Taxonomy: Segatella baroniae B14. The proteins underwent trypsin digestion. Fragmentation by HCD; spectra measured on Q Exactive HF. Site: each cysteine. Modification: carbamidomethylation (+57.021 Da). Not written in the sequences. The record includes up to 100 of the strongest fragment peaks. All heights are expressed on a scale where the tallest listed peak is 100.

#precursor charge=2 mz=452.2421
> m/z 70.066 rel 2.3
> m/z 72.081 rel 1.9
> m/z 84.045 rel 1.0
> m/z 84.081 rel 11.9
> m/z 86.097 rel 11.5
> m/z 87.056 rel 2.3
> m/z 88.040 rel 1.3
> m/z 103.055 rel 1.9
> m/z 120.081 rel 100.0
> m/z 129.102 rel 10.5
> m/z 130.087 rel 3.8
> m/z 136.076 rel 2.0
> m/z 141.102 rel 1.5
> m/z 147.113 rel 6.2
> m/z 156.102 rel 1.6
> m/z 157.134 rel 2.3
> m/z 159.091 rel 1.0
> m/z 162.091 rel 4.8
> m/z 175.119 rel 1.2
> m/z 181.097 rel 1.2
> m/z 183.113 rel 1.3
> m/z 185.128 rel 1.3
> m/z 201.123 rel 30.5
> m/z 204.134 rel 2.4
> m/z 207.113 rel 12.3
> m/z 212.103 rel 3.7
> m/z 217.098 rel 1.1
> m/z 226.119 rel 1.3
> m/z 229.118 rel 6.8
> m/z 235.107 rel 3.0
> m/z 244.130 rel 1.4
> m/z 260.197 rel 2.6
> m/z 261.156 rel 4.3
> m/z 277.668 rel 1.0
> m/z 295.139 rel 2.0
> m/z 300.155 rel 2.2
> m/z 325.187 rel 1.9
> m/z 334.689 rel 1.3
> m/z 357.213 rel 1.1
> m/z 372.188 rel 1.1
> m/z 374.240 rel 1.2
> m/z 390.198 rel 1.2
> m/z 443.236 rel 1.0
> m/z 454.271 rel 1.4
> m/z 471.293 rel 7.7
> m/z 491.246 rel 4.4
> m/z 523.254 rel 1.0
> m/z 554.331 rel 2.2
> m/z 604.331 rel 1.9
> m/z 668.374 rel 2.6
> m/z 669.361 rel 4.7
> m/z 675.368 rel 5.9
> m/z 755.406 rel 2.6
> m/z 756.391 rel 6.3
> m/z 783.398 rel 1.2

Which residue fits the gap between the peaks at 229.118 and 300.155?
Subtraction gives 71.037, which matches the residue mass of alanine (A) (71.037).

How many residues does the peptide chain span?
Length: 8 residues.

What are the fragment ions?
147.11 y_1, 261.16 y_2, 390.20 y_3, 491.25 y_4, 604.33 y_5, 675.37 y_6, 229.12 b_2, 300.16 b_3, 129.10 y_1-H2O, 130.09 y_1-NH3, 244.13 y_2-NH3, 372.19 y_3-H2O, 88.04 a_1, 201.12 a_2, 443.24 p-H2O++, 84.05 imm(E-H2O), 84.08 imm(K-NH3), 86.10 imm(L/I), 87.06 imm(N)

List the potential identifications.
1. DIAITENK | 0.99

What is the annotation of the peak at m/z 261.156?
Ion: y_2. m/z: 261.156. Corresponds to the last 2 residues (NK), charge 1+.